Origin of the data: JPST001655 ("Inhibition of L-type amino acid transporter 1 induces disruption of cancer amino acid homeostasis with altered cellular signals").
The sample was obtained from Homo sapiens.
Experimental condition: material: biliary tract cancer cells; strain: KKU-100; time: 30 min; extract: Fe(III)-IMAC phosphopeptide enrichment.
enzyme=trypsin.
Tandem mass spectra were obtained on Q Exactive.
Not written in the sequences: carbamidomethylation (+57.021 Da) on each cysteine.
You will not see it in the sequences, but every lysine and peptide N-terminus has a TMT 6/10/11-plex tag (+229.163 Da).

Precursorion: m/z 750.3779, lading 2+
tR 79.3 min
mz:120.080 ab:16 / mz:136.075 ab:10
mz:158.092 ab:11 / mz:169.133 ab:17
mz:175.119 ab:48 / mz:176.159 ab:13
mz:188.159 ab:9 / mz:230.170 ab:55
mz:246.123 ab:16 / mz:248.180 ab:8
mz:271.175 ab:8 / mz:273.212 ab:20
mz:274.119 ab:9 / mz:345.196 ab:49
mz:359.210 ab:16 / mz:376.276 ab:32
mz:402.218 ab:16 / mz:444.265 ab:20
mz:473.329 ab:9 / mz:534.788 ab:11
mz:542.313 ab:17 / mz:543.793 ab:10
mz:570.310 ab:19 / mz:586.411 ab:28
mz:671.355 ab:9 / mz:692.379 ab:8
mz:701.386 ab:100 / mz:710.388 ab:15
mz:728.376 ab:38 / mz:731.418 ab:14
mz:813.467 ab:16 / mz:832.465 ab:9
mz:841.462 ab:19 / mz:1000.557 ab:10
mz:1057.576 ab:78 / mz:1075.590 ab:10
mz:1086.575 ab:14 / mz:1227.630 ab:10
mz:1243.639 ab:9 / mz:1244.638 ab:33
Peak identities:
- 175.119: y1
- 345.196: b1
- 402.218: b2
- 570.310: b4
- 671.355: b5
- 728.376: b6
- 841.462: b7
- 158.092: y1-NH3
- 271.175: y2-NH3
- 731.418: y7-H3PO4
- 832.465: y8-H3PO4
- 1000.557: y10-H3PO4
- 1057.576: y11-H3PO4
- 542.313: a4
- 813.467: a7
- 701.386: p-H3PO4^2
- 120.080: imm. F
- 230.170: intact tag
Possible peptides:
  DGPATGLGS(+79.97)FLR: 0.99
Mods: phosphorylation on S9
Theoretical neutral mass: 1498.7384 Da
Error: +1.9 ppm
Matched intensity: 62%
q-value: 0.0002
Taxon: Homo sapiens
Neutral mass: 1498.741 Da
Order taken from the database: P3-A4, G8-L11